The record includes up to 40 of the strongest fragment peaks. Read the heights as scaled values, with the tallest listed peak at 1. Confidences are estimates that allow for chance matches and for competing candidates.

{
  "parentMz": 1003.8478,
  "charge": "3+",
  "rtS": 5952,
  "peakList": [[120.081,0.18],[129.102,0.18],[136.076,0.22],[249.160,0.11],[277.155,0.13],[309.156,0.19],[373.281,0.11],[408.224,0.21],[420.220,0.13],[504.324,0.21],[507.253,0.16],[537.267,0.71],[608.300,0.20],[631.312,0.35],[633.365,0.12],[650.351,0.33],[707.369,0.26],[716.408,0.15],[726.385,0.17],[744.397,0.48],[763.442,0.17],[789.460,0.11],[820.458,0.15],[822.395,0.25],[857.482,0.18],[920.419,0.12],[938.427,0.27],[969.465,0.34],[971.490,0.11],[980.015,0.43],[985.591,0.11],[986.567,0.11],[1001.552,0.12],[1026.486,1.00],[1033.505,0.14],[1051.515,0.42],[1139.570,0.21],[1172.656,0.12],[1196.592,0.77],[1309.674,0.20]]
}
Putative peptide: YIIC(+57.02)TESALPPNVELLGLGFDVTSGTSR - 90%
Theoretical neutral mass: 3008.5165 Da
Share of listed intensity explained: 70%
Cleavages seen: 13 of 27
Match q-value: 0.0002
From protein: Complement component C7 (c7a, A0A8C4FDD5)
Taxon: Dicentrarchus labrax
Interpreted peaks:
ion	m/z
y4+	420.220
y5+	507.253
y6+	608.300
y7+	707.369
y8+	822.395
y9+	969.465
y10+	1026.486
y11+	1139.570
y12+	1196.592
y13+	1309.674
y19++	980.015
b2+	277.155
b8+	938.427
b9+	1051.515
b8-H2O+	920.419
b9-H2O+	1033.505
a2+	249.160
int PPN	309.156
int PPNV	408.224
int PPNVE	537.267
int PPNVEL	650.351
imm F	120.081
imm Y	136.076

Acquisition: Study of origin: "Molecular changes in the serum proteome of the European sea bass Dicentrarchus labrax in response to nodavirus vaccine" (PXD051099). Taxon: Dicentrarchus labrax. Recorded for this sample: material: blood serum. Cleaved with trypsin. Instrument of acquisition: Orbitrap Exploris 480.